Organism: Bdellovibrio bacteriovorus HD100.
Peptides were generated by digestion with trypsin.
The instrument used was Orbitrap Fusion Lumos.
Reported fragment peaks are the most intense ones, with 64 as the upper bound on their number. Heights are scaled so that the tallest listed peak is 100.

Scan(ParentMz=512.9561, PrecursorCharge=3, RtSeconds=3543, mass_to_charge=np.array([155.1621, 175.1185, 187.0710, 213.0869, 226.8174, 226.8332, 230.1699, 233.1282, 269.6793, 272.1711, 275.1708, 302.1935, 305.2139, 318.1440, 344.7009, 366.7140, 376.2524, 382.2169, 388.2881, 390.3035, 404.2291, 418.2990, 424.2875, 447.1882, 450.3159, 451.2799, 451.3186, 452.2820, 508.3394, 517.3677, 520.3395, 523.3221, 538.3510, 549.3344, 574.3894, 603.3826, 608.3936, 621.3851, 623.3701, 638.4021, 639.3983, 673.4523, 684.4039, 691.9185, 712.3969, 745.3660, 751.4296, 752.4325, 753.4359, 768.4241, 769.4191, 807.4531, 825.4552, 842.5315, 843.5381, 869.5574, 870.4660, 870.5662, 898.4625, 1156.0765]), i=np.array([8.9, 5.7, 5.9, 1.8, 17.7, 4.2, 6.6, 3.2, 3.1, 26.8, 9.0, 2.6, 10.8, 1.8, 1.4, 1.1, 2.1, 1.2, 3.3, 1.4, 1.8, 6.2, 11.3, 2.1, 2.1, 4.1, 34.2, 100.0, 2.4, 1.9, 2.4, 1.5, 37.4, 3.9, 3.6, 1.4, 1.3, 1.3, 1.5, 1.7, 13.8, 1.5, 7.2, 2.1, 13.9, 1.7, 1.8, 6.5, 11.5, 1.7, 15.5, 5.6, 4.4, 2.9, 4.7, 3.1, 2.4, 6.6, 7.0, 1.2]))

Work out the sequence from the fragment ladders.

Charge 3+ and m/z 512.9561 put the neutral mass of the precursor at 1535.846 Da.

y series (read from the C-terminus; start 19.018, water plus a proton):
y1 451.3186: +432.3008 = K(+304.21)
y2 538.3510: +87.0324 = S
y3 639.3983: +101.0473 = T
y5 825.4552: +186.0569 = perhaps A + D, or E + G (order unknown)
Gap from the last y ion to MH+: 711.40 = a gap, left open

b ladder as read from the N-terminus, with a proton (1.007) as the base:
b1 452.2820: +451.2747 = F with the terminal +304.21
b2 549.3344: +97.0524 = P
b3 712.3969: +163.0625 = Y
b4 769.4191: +57.0222 = G
b5 898.4625: +129.0434 = E
End of the b ladder to MH+ - H2O: 620.38 = a gap, left open

It matches [+304.2071]-FPYGETSK[+304.2071], which is 1535.848 Da by calculation.

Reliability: 99%
Explained peaks: 452.2820 [b1] | 538.3510 [y2] | 451.3186 [y1] | 769.4191 [b4] | 712.3969 [b3] | 639.3983 [y3] | 424.2875 [a1] | 305.2139 [whole tag] | 684.4039 [a3] | 898.4625 [b5] | 187.0710 [int GE] | 807.4531 [y5-H2O] | 825.4552 [y5] | 549.3344 [b2] | 269.6793 [y2 2+] | 520.3395 [y2-H2O] | 870.4660 [a5] | 447.1882 [int PYGE] | 318.1440 [int PYG] | 404.2291 [y5-H2O 2+] | 621.3851 [y3-H2O]